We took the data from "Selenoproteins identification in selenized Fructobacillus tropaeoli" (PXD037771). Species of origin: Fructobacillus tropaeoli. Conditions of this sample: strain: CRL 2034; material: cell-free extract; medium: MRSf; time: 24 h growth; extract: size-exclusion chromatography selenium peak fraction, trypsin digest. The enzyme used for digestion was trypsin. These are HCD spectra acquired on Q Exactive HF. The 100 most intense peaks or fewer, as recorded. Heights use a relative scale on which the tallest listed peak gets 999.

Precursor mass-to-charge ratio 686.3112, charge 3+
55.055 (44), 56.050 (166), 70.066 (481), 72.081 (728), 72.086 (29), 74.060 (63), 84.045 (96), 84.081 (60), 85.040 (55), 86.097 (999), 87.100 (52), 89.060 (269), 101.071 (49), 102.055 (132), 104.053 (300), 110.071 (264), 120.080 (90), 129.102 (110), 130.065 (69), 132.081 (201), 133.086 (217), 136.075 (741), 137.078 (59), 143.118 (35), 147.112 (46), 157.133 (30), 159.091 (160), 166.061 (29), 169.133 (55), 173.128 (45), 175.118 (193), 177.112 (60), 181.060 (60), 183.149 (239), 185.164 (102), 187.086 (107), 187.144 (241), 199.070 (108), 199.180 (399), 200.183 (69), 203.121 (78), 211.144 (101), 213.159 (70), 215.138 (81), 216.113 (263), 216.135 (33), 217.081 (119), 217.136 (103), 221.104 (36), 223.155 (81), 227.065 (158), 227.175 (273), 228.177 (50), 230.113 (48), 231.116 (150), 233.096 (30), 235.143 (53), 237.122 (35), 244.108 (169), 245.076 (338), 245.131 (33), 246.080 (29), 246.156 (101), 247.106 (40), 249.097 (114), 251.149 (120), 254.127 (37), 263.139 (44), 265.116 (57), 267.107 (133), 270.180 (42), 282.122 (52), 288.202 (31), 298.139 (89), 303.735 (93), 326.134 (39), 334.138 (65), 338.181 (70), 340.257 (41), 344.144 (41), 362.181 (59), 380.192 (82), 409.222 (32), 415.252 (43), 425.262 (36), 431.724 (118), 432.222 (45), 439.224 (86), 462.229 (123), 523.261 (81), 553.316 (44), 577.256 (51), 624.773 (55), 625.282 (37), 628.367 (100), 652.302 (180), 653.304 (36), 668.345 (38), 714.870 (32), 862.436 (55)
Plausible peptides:
1. GWGGPTHDQAGMPIENSFR | weak, 55%
2. something else | weak, 45%
Observed mass: 2055.912 Da
Fragment ions:
| m/z | ion |
|---|---|
| 70.066 | Imm-P |
| 74.060 | Imm-T |
| 84.045 | Imm-E-H2O |
| 86.097 | Imm-L/I |
| 87.100 | Imm-L/I iso1 |
| 101.071 | Imm-Q |
| 102.055 | Imm-E |
| 104.053 | Imm-M |
| 110.071 | Imm-H |
| 120.080 | Imm-F |
| 159.091 | Imm-W |
| 175.118 | y1 |
| 216.113 | a2 |
| 244.108 | b2 |
| 409.222 | y3 |
| 431.724 | y7++ |
| 432.222 | y7++ iso1 |
| 523.261 | y4 |
| 652.302 | y5 |
| 653.304 | y5 iso1 |
| 862.436 | y7 |